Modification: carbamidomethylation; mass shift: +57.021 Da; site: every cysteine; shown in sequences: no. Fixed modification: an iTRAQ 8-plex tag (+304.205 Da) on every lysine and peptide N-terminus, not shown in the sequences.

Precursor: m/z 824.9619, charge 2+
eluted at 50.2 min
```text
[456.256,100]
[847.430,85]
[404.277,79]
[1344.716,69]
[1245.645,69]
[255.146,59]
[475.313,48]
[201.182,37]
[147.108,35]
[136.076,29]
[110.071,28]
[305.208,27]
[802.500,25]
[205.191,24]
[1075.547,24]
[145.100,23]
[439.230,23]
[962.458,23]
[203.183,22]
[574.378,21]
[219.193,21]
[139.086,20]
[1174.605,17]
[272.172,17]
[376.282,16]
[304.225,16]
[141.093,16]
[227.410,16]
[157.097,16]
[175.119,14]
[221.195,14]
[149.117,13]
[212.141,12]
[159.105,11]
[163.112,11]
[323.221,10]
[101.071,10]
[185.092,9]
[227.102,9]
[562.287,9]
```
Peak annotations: 136.076 (immonium Y), 157.097 (PS-CO internal), 175.119 (y1), 185.092 (PS internal), 227.102 (EP internal), 255.146 (y2-NH3), 272.172 (y2), 376.282 (a1), 404.277 (b1), 439.230 (y4-NH3), 456.256 (y4), 475.313 (b2), 574.378 (b3), 802.500 (b5), 847.430 (y7), 962.458 (y8), 1075.547 (y9), 1174.605 (y10), 1245.645 (y11)
Proposed peptides:
  VAVLDYVEPSPR, probability 0.99
Mods: only the fixed ones
Chemical formula: C68[13C]7H121N18[15N]O22
Matched intensity: 61%
Bonds covered: 8 of 11
Source protein: thioredoxin-disulfide reductase (NADPH) (TXNRD2, A0A8C2S5F3)
Protein positions: 32-43
Protein's organism: Capra hircus
Order taken from the database: Y6-E8, P9-S10

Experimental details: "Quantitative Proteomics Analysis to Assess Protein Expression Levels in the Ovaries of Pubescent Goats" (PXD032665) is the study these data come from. Taxonomy: Capra hircus. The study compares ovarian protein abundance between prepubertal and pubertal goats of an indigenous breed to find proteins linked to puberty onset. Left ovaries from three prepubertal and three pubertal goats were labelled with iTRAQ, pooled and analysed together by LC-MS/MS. The sample was digested using trypsin. Spectra from Q Exactive HF.